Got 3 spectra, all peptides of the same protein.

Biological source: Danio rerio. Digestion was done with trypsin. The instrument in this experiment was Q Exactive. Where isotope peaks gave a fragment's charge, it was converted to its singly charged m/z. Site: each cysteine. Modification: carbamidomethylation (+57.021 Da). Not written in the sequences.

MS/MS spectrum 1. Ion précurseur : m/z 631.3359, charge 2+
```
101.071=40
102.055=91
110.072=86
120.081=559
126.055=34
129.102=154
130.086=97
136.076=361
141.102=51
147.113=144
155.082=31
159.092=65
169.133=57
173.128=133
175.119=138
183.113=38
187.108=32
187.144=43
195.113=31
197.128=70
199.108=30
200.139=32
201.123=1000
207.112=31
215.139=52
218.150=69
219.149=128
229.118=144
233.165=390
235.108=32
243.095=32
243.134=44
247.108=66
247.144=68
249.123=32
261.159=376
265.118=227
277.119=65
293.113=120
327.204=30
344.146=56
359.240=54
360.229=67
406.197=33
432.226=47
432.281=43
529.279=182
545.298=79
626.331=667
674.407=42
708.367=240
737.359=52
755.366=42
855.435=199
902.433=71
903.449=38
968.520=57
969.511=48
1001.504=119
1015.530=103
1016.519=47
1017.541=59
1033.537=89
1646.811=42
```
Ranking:
1. IFVFEPPPGMK (very high)
Matched peaks:
* 147.11 = y1
* 432.23 = y4
* 529.28 = y5
* 626.33 = y6
* 755.37 = y7
* 902.43 = y8
* 1001.50 = y9
* 261.16 = b2
* 360.23 = b3
* 129.10 = y1-H2O
* 130.09 = y1-NH3
* 737.36 = y7-H2O
* 233.17 = a2
* 102.06 = imm(E)
* 120.08 = imm(F)

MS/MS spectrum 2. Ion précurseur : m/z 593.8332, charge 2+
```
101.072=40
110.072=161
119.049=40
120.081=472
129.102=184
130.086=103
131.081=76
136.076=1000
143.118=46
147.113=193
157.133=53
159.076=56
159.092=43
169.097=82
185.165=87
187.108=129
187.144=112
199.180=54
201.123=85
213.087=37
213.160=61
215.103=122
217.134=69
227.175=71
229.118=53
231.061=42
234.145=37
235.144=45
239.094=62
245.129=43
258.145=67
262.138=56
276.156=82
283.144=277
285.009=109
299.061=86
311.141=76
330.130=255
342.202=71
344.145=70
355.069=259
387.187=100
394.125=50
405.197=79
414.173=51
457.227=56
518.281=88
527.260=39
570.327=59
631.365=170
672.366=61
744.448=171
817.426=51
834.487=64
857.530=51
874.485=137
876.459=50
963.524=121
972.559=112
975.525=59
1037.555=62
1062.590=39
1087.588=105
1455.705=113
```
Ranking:
1. VDDLLLIEEK (very high)
Matched peaks:
* 147.11 = y1
* 276.16 = y2
* 405.20 = y3
* 518.28 = y4
* 631.37 = y5
* 744.45 = y6
* 857.53 = y7
* 972.56 = y8
* 1087.59 = y9
* 215.10 = b2
* 330.13 = b3
* 129.10 = y1-H2O
* 130.09 = y1-NH3
* 258.15 = y2-H2O
* 387.19 = y3-H2O
* 187.11 = a2
* 342.20 = internal-DLL
* 344.15 = internal-DDL
* 457.23 = internal-DDLL

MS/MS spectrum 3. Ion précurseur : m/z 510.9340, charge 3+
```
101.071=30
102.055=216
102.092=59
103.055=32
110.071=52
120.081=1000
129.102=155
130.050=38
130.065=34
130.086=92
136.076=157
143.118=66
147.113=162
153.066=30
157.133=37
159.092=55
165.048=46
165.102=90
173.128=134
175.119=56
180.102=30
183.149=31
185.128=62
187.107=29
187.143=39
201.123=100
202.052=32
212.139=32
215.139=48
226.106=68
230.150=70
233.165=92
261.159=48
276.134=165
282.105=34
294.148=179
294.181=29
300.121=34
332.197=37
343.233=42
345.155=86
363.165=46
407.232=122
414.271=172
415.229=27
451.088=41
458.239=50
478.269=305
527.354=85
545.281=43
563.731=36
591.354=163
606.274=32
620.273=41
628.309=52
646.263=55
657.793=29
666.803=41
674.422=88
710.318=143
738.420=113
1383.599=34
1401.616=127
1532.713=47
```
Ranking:
1. FQSISTEFLALM[Oxidation]K (very high)
Matched peaks:
* 147.11 = y1
* 294.15 = y2
* 407.23 = y3
* 478.27 = y4
* 591.35 = y5
* 738.42 = y6
* 276.13 = b2
* 363.17 = b3
* 129.10 = y1-H2O
* 130.09 = y1-NH3
* 230.15 = y2-CH4SO
* 343.23 = y3-CH4SO
* 414.27 = y4-CH4SO
* 527.35 = y5-CH4SO
* 674.42 = y6-CH4SO
* 345.16 = b3-H2O
* 458.24 = b4-H2O
* 157.13 = internal-LA-CO
* 173.13 = internal-SI-CO
* 185.13 = internal-LA
* 201.12 = internal-SI
* 233.17 = internal-FL-CO
* 261.16 = internal-FL
* 332.20 = internal-FLA
* 101.07 = imm(Q)
* 102.06 = imm(E)
* 120.08 = imm(F)

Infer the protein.
Cytoplasmic dynein 1 heavy chain 1 (dync1h1, Q2LEK1).